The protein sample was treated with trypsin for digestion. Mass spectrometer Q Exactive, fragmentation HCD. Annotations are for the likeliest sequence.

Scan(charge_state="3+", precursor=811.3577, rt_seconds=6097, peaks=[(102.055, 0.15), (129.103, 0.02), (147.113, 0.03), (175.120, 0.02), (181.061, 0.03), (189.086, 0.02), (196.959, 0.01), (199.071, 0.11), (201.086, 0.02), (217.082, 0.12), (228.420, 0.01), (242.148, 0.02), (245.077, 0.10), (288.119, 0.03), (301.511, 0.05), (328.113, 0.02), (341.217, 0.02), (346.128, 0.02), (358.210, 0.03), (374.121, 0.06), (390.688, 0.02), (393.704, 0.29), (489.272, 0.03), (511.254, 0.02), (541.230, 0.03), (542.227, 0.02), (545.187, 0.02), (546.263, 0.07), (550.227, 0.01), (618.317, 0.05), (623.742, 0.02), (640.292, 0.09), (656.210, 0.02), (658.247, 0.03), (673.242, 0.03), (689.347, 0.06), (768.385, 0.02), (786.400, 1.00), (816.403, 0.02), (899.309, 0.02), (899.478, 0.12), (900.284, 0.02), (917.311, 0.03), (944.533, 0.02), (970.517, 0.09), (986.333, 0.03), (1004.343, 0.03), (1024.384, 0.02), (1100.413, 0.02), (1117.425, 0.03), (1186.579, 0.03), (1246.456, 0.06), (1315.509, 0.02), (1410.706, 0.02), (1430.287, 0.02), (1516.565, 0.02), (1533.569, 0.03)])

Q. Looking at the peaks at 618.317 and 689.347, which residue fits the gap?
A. Delta = 71.030; match: alanine (A) (residue mass 71.037).

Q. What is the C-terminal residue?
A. K (lysine).

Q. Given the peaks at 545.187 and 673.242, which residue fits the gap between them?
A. Gap 128.055: glutamine (Q), residue mass 128.059.

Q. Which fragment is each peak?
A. 786.40 -> y7 | 393.70 -> y7 2+ | 102.06 -> immonium E | 899.48 -> y8 | 217.08 -> a2 | 245.08 -> b2 | 970.52 -> y9 | 640.29 -> internal-PAEDQV | 374.12 -> b3 | 1246.46 -> b11 | 689.35 -> y6 | 618.32 -> y5 | 673.24 -> b6 | 1186.58 -> y11 | 288.12 -> internal-SEA | 1117.43 -> b10 | 986.33 -> b9-H2O | 1004.34 -> b9 | 147.11 -> y1 | 917.31 -> b8 | 1533.57 -> b14 | 489.27 -> y4 | 129.10 -> y1-H2O | 1100.41 -> b10-NH3 | 656.21 -> b6-NH3 | 1516.57 -> b14-NH3 | 346.13 -> a3 | 768.39 -> y7-H2O | 545.19 -> b5 | 899.31 -> b8-H2O | 900.28 -> b8-NH3 | 201.09 -> internal-EA | 1315.51 -> b12-H2O | 1410.71 -> y13-H2O

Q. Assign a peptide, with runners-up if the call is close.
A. DEEGNQDESLESEALPAEDQVK (confident, 99%)

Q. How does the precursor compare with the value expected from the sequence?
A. Calculated m/z 811.3576 implies an error of +0.1 ppm.

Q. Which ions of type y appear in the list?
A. y1, y4, y5, y6, y7, y8, y9 and y11.